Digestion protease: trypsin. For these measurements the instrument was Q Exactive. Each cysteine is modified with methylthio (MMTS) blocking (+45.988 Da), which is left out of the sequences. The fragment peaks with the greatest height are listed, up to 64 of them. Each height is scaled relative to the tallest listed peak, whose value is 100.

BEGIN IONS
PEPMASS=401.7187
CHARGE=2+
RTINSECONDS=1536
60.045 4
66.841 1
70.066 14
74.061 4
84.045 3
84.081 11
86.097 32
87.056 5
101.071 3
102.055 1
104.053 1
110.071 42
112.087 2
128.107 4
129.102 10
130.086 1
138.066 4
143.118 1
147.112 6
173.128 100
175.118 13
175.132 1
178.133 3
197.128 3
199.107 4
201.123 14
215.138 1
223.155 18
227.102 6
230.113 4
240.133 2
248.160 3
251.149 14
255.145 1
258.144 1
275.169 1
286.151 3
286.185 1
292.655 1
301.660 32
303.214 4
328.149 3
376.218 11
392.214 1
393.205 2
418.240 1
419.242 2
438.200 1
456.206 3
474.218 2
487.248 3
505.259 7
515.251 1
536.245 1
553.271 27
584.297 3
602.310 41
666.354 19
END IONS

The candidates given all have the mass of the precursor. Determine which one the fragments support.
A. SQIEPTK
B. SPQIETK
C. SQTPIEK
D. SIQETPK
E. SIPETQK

E
The matched b and y ions number 2 for A, 2 for B, 1 for C, 4 for D and 7 for E.

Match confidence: very high
Assignments: a1+ = 60.045, immonium P = 70.066, immonium T = 74.061, immonium E-H2O = 84.045, immonium K-NH3 = 84.081, immonium L/I = 86.097, immonium Q = 101.071, immonium E = 102.055, y1-H2O+ = 129.102, y1-NH3+ = 130.086, y1+ = 147.112, a2+ = 173.128, internal-PE-CO = 199.107, b2+ = 201.123, internal-PE = 227.102, internal-TQ = 230.113, y2-NH3+ = 258.144, y2+ = 275.169, y5-H2O++ = 292.655, y5++ = 301.660, internal-PET = 328.149, y3+ = 376.218, prec-NH3++ = 393.205, internal-PETQ = 456.206, y4-H2O+ = 487.248, y4+ = 505.259, y5-H2O+ = 584.297, y5+ = 602.310